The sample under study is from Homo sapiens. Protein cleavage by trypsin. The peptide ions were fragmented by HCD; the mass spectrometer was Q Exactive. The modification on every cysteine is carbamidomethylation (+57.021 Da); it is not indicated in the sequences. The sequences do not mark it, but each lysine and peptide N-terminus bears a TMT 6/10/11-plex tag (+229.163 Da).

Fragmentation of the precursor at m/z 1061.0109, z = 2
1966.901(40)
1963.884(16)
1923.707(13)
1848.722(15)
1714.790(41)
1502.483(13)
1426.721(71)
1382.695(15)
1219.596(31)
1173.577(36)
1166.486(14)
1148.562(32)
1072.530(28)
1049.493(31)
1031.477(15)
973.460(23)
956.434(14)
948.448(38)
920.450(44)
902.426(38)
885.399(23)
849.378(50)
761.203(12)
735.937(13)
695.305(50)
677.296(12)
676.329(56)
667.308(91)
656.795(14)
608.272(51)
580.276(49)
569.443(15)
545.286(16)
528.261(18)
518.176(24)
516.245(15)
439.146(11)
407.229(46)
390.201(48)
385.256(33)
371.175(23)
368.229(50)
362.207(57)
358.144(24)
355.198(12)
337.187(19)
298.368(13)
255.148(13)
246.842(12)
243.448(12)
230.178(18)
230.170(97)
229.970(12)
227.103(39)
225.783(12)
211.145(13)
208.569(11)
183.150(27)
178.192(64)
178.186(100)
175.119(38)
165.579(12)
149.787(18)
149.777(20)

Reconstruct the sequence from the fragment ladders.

With m/z 1061.0109 and charge 2+, the precursor has a neutral mass of 2120.007 Da.

Stepping through the y ions from the C-terminus, beginning from water plus a proton (19.018):
y1 175.119: +156.101 = R
y3 385.256: +210.137 = a mass that would fit L/I + P
y4 545.286: +160.030 = C(+57.02)
y5 676.329: +131.043 = M
y7 902.426: +226.097 = a mass that would fit E + P
y8 973.460: +71.034 = A
y9 1072.530: +99.070 = V
y10 1173.577: +101.047 = T
y 1426.721: +253.144 = a mass that would fit P + R
The whole peptide (MH+) lies 694.29 above the last y ion, matching an unassigned stretch

b series, N-terminal end first, starting from the mass of a proton (1.007):
b1 390.201: +389.194 = C(+57.02) with the terminal +229.16
b 608.272: +218.071 = a mass that would fit A + M(+15.99), or M + S
b 695.305: +87.033 = S
b 849.378: +154.073 = a mass that would fit G + P
b 948.448: +99.070 = V
b 1049.493: +101.045 = T
b 1148.562: +99.069 = V
b 1219.596: +71.034 = A

From these steps alone: C[gap 218.071]S[gap 154.073]VTVA[gap 226.097]MC[gap 210.137]R.

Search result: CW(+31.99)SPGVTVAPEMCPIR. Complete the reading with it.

218.071: W(+31.99), 218.069 by calculation
154.073: PG, 154.074 by calculation
226.097: PE, 226.095 by calculation
210.137: PI, 210.137 by calculation
Whole peptide: calculated 2120.006 Da, measured 2120.007.

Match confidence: 90%
Peak annotations:
- 175.119: y1
- 183.150: int PI-CO
- 211.145: int PI
- 227.103: int PE
- 230.170: tag ion
- 355.198: int PGVT
- 358.144: int PEM
- 362.207: a1
- 368.229: y3-NH3
- 371.175: int CPI
- 385.256: y3
- 390.201: b1
- 518.176: int PEMC
- 528.261: y4-NH3
- 545.286: y4
- 580.276: a2
- 608.272: b2
- 667.308: a3
- 676.329: y5
- 677.296: b3-H2O
- 695.305: b3
- 849.378: b5
- 885.399: y7-NH3
- 902.426: y7
- 920.450: a6
- 948.448: b6
- 956.434: y8-NH3
- 973.460: y8
- 1031.477: b7-H2O
- 1049.493: b7
- 1072.530: y9
- 1148.562: b8
- 1173.577: y10
- 1219.596: b9
- 1426.721: y13
- 1714.790: y15-NH3